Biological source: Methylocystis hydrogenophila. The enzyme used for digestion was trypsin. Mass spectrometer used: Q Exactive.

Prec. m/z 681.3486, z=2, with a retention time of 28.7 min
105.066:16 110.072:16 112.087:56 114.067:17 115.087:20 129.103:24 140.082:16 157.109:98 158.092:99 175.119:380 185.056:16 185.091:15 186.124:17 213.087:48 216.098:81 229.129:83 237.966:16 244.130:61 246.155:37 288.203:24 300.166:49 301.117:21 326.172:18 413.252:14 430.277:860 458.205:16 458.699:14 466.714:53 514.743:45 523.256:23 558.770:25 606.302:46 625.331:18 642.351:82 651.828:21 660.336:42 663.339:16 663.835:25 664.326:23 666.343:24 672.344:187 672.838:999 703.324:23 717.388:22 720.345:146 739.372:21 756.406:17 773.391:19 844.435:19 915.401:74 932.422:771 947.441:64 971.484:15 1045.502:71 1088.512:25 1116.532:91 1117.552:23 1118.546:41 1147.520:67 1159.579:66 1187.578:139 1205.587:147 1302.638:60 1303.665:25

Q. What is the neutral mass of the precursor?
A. Neutral mass = 2 × (m/z − 1.00728) = 1360.683 Da.

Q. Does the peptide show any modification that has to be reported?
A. No, none.

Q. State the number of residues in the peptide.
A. The peptide is 12 residues long.

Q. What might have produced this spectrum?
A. RSFSQNPDLAAR, 99%

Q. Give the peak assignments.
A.
175.119 → y1
246.155 → y2
430.277 → y4
642.351 → y6
756.406 → y7
971.484 → y9
1118.546 → y10
1205.587 → y11
606.302 → b5
720.345 → b6
932.422 → b8
466.714 → b8^2
1045.502 → b9
523.256 → b9^2
1116.532 → b10
558.770 → b10^2
1187.578 → b11
157.109 → y1-H2O
158.092 → y1-NH3
229.129 → y2-NH3
300.166 → y3-NH3
413.252 → y4-NH3
625.331 → y6-NH3
739.372 → y7-NH3
703.324 → b6-NH3
915.401 → b8-NH3
458.205 → b8-NH3^2
514.743 → b9-NH3^2
1159.579 → a11
672.344 → prec-H2O^2
672.838 → prec-NH3^2
185.091 → PD-CO internal
213.087 → PD internal
216.098 → SQ internal
326.172 → PDL internal
112.087 → imm R-NH3

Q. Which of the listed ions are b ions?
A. b5, b6, b8, b9, b10 and b11.

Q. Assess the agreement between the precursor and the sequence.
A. -1.6 ppm, based on a calculated m/z of 681.3497.